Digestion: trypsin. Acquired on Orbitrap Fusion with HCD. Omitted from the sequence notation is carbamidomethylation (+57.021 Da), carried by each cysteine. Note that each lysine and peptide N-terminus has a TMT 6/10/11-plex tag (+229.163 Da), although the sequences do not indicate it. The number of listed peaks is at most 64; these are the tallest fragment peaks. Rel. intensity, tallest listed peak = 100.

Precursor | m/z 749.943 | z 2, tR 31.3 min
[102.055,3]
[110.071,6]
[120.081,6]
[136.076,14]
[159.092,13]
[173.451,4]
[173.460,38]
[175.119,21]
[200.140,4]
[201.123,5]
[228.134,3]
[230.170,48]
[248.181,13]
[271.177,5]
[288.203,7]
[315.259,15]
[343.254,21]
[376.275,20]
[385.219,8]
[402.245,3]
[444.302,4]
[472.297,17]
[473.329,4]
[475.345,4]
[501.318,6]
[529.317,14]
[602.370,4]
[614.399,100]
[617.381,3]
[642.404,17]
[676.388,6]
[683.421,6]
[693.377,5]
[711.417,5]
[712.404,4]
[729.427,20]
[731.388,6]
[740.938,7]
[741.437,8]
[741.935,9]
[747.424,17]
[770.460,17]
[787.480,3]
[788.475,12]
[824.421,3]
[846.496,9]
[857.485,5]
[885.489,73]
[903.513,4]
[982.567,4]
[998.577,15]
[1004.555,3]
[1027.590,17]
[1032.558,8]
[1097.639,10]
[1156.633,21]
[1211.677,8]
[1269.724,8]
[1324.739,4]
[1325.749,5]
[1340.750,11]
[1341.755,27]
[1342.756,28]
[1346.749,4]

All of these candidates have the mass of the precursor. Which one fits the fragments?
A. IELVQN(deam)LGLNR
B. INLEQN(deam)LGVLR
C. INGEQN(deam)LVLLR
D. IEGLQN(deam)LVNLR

D
Matching the b and y ions to the spectrum gives 7 for A, 6 for B, 5 for C and 18 for D.

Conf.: 99%
Explained peaks: 102.06 immonium E, 175.12 y1, 200.14 NL-CO internal, 228.13 NL internal, 230.17 cleaved tag, 271.18 y2-NH3, 288.20 y2, 315.26 a1, 343.25 b1, 385.22 y3-NH3, 402.25 y3, 444.30 a2, 472.30 b2, 501.32 y4, 529.32 b3, 614.40 y5, 642.40 b4, 712.40 y6-NH3, 729.43 y6, 740.94 prec-H2O 2+, 741.44 prec-NH3 2+, 741.94 prec-NH3 2+ isotope, 770.46 b5, 857.49 y7, 885.49 b6, 998.58 b7, 1027.59 y9, 1097.64 b8, 1156.63 y10, 1211.68 b9